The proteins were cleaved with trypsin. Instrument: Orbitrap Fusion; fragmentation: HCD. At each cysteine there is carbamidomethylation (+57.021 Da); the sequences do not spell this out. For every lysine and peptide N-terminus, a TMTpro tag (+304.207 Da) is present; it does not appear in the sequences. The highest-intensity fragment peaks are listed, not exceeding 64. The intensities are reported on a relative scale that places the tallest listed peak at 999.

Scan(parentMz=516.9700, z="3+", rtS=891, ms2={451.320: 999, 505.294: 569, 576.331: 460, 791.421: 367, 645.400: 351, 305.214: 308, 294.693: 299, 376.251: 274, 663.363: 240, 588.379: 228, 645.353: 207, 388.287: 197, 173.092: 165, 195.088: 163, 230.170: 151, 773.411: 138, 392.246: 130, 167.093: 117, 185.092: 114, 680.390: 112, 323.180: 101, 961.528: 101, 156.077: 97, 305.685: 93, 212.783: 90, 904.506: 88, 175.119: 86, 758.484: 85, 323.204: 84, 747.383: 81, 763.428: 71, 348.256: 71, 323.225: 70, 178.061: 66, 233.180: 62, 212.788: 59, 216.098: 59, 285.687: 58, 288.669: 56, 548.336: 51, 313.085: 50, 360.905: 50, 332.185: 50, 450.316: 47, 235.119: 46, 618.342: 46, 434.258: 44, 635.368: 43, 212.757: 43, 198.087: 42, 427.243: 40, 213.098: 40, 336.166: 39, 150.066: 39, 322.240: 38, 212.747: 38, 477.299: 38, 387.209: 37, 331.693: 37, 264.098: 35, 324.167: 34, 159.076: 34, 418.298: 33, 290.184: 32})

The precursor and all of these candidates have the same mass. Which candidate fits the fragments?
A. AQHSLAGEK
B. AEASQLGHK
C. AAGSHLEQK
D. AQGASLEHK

The peptide is AEASQLGHK (B).

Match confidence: confident
Peak labels: 451.320: y1; 588.379: y2; 294.693: y2^2; 645.400: y3; 323.204: y3^2; 758.484: y4; 376.251: b1; 505.294: b2; 576.331: b3; 663.363: b4; 791.421: b5; 904.506: b6; 961.528: b7; 645.353: b4-18; 773.411: b5-18; 348.256: a1; 477.299: a2; 548.336: a3; 635.368: a4; 763.428: a5; 159.076: internal AS; 167.093: internal GH-28; 195.088: internal GH; 198.087: internal SQ-18; 216.098: internal SQ; 305.214: cleaved tag